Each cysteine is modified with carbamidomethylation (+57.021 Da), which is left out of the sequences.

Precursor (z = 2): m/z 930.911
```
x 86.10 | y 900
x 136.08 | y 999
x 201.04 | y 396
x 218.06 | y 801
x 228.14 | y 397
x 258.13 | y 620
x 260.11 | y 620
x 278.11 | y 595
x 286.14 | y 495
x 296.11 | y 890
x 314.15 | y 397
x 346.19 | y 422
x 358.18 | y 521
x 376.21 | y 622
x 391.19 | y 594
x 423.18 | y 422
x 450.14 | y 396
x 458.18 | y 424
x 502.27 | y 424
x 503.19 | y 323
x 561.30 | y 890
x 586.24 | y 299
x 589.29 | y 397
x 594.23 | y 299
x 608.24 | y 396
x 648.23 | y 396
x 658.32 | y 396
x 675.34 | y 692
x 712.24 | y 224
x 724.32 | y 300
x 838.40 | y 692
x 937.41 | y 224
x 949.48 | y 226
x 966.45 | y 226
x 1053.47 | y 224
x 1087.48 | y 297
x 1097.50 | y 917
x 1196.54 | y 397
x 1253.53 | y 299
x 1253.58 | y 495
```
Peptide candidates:
1. GCYNLGVMQYNGQGTAK	almost certain, 99%
Theoretical neutral mass: 1859.8295 Da
Explained intensity: 35%
Cleavages seen: 9 of 16
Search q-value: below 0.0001
Neutral mass: 1859.807 Da
Order not shown by the fragments: G1-C2, Y3-L5, G12-Q13, G14-K17
Peak identities: b2+ (218.06); y4+ (376.21); y6+ (561.30); b5+ (608.24); b6-NH3+ (648.23); y7-NH3+ (658.32); y7+ (675.34); y8+ (838.40); y9+ (966.45); y10+ (1097.50); y11+ (1196.54); y12+ (1253.58)

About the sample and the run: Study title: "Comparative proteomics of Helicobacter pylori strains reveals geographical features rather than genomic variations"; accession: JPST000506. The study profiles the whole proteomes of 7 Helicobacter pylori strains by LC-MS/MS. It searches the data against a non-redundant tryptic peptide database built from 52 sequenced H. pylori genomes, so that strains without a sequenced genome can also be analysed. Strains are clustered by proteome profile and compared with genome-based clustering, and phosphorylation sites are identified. Recorded for this sample: organism: Helicobacter pylori. Digested with trypsin.